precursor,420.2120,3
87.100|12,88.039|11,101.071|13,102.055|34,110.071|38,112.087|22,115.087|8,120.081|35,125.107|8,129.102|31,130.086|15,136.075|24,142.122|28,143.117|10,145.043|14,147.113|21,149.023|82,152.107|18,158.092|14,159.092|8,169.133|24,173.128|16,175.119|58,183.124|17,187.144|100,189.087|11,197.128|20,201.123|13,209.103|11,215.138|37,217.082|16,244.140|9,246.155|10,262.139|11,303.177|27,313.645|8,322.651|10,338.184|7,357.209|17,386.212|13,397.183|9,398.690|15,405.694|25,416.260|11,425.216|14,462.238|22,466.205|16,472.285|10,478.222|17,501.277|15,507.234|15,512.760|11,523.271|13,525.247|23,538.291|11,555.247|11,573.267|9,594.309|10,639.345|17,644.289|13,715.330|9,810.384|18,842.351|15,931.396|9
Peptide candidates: unassigned

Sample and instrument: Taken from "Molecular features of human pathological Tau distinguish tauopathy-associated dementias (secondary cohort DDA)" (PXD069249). The analysed material came from Homo sapiens. Experimental condition: material: brain tissue, Brodmann area 39; extract: sarkosyl-insoluble fraction; clinical group: corticobasal degeneration. Proteins were subjected to digestion with trypsin. Mass spectrometer: Q Exactive HF. Fragmentation method: HCD.